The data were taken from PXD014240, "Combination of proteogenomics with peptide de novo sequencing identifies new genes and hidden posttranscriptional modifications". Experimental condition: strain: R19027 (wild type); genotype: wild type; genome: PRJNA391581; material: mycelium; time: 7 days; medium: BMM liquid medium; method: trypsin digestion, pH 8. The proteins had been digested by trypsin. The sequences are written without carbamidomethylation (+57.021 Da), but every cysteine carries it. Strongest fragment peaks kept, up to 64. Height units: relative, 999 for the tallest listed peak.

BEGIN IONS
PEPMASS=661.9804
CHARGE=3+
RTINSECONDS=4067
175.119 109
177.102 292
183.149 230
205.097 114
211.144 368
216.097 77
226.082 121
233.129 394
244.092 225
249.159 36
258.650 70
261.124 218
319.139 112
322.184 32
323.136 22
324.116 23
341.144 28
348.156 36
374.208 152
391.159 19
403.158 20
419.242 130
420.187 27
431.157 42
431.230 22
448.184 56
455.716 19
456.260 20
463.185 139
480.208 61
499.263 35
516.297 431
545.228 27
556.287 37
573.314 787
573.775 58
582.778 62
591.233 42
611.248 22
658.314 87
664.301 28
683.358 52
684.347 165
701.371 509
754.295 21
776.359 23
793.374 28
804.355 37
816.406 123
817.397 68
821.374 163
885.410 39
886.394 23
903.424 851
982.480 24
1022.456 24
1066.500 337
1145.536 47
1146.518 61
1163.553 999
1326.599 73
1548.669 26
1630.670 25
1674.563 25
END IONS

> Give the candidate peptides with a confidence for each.
GFNEPLYPYSDQGPPFR
Match confidence: 99%

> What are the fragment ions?
175.119 -> y1 | 177.102 -> a2 | 183.149 -> int. PL-CO | 205.097 -> b2 | 211.144 -> int. PL | 216.097 -> int. NE-CO | 226.082 -> int. NE-H2O | 233.129 -> int. YP-CO | 244.092 -> int. NE | 258.650 -> y4^2+ | 261.124 -> int. YP | 319.139 -> b3 | 322.184 -> y2 | 323.136 -> int. NEP-H2O | 341.144 -> int. NEP | 348.156 -> int. PYS | 374.208 -> int. PLY | 391.159 -> int. FNE | 419.242 -> y3 | 420.187 -> a4 | 431.157 -> b4-NH3 | 448.184 -> b4 | 463.185 -> int. PYSD | 499.263 -> y4-NH3 | 516.297 -> y4 | 545.228 -> b5 | 556.287 -> y5-NH3 | 573.314 -> y5 | 573.775 -> y10-NH3^2+ | 658.314 -> b6 | 684.347 -> y6-NH3 | 701.371 -> y6 | 804.355 -> b7-NH3 | 816.406 -> y7 | 821.374 -> b7 | 885.410 -> y8-H2O | 886.394 -> y8-NH3 | 903.424 -> y8 | 1066.500 -> y9 | 1145.536 -> y10-H2O | 1146.518 -> y10-NH3 | 1163.553 -> y10 | 1326.599 -> y11 | 1548.669 -> b14-NH3

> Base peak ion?
That's y10 at m/z 1163.553, in other words the last 10 residues (PYSDQGPPFR), charge 1+.

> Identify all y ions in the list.
y1, y2, y3, y4, y5, y6, y7, y8, y9, y10 and y11.